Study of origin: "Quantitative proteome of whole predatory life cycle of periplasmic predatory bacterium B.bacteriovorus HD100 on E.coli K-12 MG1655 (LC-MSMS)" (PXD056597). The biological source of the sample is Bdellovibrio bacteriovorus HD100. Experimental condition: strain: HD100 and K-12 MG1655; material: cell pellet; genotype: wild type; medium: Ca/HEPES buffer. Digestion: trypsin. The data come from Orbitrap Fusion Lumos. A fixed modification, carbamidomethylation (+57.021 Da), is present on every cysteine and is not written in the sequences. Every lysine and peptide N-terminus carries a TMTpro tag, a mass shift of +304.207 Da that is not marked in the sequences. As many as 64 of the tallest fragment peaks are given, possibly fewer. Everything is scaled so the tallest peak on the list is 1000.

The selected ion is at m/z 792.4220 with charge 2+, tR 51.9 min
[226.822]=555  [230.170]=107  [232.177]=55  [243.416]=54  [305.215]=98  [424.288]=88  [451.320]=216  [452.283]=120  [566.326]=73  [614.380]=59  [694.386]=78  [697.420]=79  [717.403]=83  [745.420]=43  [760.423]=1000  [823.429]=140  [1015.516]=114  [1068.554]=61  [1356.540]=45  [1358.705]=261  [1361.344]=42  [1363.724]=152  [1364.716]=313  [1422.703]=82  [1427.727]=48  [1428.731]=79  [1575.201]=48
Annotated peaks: 451.320: y1 +K; 614.380: y2 +Y; 452.283: b1 +F; 566.326: b2 +N; 694.386: b3 +Q; 823.429: b4 +E; 697.420: y3-CH4SO; 424.288: a1; 760.423: prec-CH4SO^2; 305.215: whole tag
Best match: FNQEM(+15.99)YK [high, 99%]
Formula: C59[13C]14H112N12[15N]4O20S
Theoretical neutral mass: 1582.8311 Da
Error: -1.0 ppm
Matched intensity: 48%
Backbone bonds with an ion: 6 of 6
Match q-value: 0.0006
Protein match: peptidylprolyl isomerase (ppiD, Q6MRQ5)
Protein positions: 86-92
Species: Bdellovibrio bacteriovorus
Precursor neutral mass: 1582.829 Da
Order taken from the database: none